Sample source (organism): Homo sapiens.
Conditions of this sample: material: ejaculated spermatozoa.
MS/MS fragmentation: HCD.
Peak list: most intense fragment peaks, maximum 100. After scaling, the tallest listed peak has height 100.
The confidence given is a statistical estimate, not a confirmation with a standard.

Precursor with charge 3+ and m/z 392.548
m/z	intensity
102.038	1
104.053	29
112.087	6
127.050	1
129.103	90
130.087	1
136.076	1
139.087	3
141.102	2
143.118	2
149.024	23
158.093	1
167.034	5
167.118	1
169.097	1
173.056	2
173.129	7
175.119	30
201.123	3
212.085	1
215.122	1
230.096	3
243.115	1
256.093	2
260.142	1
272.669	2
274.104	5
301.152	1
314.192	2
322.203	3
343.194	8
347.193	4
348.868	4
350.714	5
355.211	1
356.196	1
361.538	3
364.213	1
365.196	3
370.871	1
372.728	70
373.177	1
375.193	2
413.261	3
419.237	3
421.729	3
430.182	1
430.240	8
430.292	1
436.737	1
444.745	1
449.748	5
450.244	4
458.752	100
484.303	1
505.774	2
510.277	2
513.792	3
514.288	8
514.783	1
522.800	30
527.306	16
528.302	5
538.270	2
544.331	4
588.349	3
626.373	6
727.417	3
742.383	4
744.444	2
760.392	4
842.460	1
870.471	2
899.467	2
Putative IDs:
- MKGDTVNVRR [confident]
Molecular formula: C47H86N18O15S
Calculated monoisotopic mass: 1174.6241 Da
Cleavages seen: 8 of 9
Precursor neutral mass: 1174.622 Da
Annotation:
* 104.053 = immonium M
* 112.087 = immonium R-NH3
* 158.093 = y1-NH3
* 173.056 = internal GD
* 173.129 = internal TV-CO
* 175.119 = y1
* 201.123 = internal TV
* 243.115 = b2-NH3
* 256.093 = internal GDT-H2O
* 260.142 = b2
* 272.669 = y4(2+)
* 274.104 = internal GDT
* 301.152 = internal KGD
* 314.192 = y2-NH3
* 322.203 = y5(2+)
* 348.868 = y9(3+)
* 364.213 = y6-NH3(2+)
* 372.728 = y6(2+)
* 413.261 = y3-NH3
* 421.729 = y7-NH3(2+)
* 430.240 = y7(2+)
* 430.292 = y3
* 449.748 = y8-H2O(2+)
* 450.244 = y8-NH3(2+)
* 458.752 = y8(2+)
* 513.792 = y9-H2O(2+)
* 514.288 = y9-NH3(2+)
* 522.800 = y9(2+)
* 527.306 = y4-NH3
* 544.331 = y4
* 626.373 = y5-NH3
* 727.417 = y6-NH3
* 744.444 = y6
* 842.460 = y7-NH3
* 899.467 = y8-NH3